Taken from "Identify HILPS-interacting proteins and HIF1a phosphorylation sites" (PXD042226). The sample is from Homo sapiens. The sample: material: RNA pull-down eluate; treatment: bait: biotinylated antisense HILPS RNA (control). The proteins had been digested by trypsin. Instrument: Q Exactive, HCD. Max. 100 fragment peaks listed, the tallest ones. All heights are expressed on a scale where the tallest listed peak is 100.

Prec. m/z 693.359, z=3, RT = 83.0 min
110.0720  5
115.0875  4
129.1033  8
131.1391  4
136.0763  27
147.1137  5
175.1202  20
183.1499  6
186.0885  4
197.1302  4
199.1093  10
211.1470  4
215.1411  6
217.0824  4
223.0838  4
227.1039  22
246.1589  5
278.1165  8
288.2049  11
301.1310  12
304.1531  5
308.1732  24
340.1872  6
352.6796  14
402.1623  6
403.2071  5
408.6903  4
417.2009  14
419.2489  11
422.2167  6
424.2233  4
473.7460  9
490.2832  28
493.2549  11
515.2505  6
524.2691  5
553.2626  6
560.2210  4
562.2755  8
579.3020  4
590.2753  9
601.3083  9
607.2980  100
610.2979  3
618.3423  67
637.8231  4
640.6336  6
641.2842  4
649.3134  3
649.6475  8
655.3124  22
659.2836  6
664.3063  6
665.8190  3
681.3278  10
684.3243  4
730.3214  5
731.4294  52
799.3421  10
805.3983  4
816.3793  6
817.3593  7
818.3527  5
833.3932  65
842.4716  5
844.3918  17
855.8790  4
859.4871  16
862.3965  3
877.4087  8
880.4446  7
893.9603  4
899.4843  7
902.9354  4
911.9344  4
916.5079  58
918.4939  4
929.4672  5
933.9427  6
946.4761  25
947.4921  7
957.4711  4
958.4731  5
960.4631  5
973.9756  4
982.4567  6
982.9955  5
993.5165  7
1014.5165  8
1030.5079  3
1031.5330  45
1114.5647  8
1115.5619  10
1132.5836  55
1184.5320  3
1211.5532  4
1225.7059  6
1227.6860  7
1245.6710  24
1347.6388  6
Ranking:
1. IH(cam)NANPELTDGQIQAMLR (confidence 50%)
2. (cam)-IHNANPELTDGQIQAMLR (confidence 40%)
Source protein: Acetyl-CoA carboxylase 1 (ACACA, Q13085) | Location: 2232-2249 | Taxon: Homo sapiens | Neutral mass: 2077.055 Da
Ions assigned (first sequence): {"175.1202": "y1", "288.2049": "y2", "419.2489": "y3", "490.2832": "y4", "618.3423": "y5", "731.4294": "y6", "859.4871": "y7", "916.5079": "y8", "1031.5330": "y9", "1132.5836": "y10", "1245.6710": "y11", "982.9955": "y17^2", "308.1732": "b2", "422.2167": "b3", "493.2549": "b4", "607.2980": "b5", "304.1531": "b5^2", "352.6796": "b6^2", "833.3932": "b7", "417.2009": "b7^2", "946.4761": "b8", "473.7460": "b8^2", "524.2691": "b9^2", "610.2979": "b11^2", "1347.6388": "b12", "899.4843": "y8-17", "1014.5165": "y9-17", "1114.5647": "y10-18", "1115.5619": "y10-17", "973.9756": "y17-18^2", "590.2753": "b5-17", "408.6903": "b7-17^2", "1030.5079": "b9-17", "579.3020": "a5", "805.3983": "a7", "186.0885": "internal NA", "197.1302": "internal LT-18", "199.1093": "internal PE-28", "215.1411": "internal LT", "217.0824": "internal TD", "227.1039": "internal PE", "340.1872": "internal PEL", "402.1623": "internal TDGQ", "110.0720": "H immonium"}